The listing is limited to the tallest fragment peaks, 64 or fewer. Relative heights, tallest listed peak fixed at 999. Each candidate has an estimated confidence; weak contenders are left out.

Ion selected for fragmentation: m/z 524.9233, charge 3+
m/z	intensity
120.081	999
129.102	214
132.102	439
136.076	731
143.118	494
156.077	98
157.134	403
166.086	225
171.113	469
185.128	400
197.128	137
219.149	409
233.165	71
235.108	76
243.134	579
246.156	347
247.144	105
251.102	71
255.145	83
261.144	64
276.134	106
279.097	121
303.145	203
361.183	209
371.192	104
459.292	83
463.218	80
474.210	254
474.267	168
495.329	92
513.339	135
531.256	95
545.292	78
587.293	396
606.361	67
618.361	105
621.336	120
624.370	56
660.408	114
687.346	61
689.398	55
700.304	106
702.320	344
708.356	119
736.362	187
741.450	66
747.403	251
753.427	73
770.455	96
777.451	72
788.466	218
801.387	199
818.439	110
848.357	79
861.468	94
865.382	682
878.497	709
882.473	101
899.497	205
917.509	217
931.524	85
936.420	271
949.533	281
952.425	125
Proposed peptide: KELSSYEDFLDAR
ID confidence: near certain, 99%
Elemental formula: C69H105N17O25; Monoisotopic mass: 1571.7468 Da; Bonds covered: 7 of 12; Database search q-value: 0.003; Source protein: Leucyl-cystinyl aminopeptidase (LNPEP, Q9UIQ6); Position in protein: 503-515
Interpreted peaks:
immonium F 120.081
immonium Y 136.076
y2 246.156
y3 361.183
y4 474.267
b5 545.292
y5 621.336
b6 708.356
y6 736.362
b8 952.425
Likely also present: VATKIFQEL/2 at m/z 524.81, with y1 132.102, b2 171.113, y2 261.144, b5 513.339, b6 660.408, y6 777.451, b7 788.466, y7 878.497, b8 917.509, y8 949.533

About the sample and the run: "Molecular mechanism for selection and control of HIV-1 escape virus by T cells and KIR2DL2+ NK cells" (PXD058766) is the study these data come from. Species in the dataset: Homo sapiens and Human immunodeficiency virus 1. The sample: strain: CD4.221-C*12:02; material: B lymphoblastoid cells; treatment: HIV-1 NL4-3 PolV472A infection; genotype: virus Pol V472A mutant; time: 3 days post infection; extract: HLA class I peptides (W6/32 immunoprecipitation); fraction: odd fraction pool. These are peptides measured without any protease digest. Instrument | Q Exactive HF.